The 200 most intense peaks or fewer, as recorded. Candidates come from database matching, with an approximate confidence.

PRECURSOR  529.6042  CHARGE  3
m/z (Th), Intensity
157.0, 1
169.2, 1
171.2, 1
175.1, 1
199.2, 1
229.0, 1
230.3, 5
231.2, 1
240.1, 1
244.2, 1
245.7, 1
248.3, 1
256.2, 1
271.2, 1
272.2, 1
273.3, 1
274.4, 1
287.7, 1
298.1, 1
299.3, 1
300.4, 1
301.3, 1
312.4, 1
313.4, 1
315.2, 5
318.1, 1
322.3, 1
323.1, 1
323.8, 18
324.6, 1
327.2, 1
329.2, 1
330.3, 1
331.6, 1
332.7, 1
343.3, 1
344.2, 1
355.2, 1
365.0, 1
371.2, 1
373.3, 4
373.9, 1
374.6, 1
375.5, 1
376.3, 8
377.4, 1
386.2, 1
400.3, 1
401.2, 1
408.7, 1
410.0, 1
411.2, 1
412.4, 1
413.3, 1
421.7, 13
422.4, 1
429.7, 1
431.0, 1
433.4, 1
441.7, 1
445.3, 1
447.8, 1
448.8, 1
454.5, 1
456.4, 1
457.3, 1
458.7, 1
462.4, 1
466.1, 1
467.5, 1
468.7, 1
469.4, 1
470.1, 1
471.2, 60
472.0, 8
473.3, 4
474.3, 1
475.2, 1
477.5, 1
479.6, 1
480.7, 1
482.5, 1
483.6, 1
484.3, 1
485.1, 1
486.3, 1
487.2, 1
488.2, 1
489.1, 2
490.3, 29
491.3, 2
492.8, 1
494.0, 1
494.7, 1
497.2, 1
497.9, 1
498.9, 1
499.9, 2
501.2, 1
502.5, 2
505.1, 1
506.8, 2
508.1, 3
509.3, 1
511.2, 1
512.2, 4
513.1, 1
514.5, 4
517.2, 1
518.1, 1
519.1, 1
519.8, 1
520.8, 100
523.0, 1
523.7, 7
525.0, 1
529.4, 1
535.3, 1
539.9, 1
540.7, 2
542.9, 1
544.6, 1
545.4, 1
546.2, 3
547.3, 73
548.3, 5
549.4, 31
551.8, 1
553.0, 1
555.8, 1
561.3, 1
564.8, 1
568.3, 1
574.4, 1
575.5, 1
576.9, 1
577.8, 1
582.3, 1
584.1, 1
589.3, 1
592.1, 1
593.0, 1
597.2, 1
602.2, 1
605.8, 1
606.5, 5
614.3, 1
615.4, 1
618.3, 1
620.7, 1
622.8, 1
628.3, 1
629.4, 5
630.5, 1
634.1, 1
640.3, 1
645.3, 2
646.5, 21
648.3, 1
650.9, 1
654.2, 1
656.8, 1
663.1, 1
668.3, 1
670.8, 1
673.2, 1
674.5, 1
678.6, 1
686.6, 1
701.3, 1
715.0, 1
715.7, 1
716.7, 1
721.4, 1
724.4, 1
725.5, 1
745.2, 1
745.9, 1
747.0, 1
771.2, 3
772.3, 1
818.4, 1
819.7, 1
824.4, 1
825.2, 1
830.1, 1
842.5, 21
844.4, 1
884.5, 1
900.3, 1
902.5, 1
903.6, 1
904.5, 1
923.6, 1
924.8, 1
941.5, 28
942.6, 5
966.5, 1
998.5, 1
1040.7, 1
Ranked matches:
- HC[Carbamidomethyl]NLDMAVVGNK[TMT6plex]: almost certain, 99%
Modifications: carbamidomethylation on C2 and a TMT 6/10/11-plex tag on K12 | Formula: C63[13C]4H112N19[15N]O20S2 | Mass error: -0.0 ppm | Matched intensity: 77% | Cleavages seen: 6 of 11 | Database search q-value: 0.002 | Organism: Paratrimastix pyriformis | Precursor neutral mass: 1585.791 Da | Order not shown by the fragments: H1-M6
Ions assigned:
376.3  y1
490.3  y2
547.3  y3
646.5  y4
323.8  y4^2+
373.3  y5^2+
771.2  b6
842.5  b7
421.7  b7^2+
941.5  b8
471.2  b8^2+
520.8  b9^2+
549.4  b10^2+
606.5  b11^2+
473.3  y2-NH3
629.4  y4-NH3
508.1  b4-NH3
377.4  y1 13C
474.3  y2-NH3 13C
491.3  y2 13C
548.3  y3 13C
630.5  y4-NH3 13C
772.3  b6 13C
942.6  b8 13C

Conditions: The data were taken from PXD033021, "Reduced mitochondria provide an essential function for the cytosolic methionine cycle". Organism: Paratrimastix pyriformis. Sample details: material: cells; tmt channels: differential centrifugation subcellular fractions (LOPIT). Protein cleavage by trypsin. Spectra were acquired by CID fragmentation; the instrument was Orbitrap Fusion. Fragment masses are of low resolution, good to about 0.5 m/z.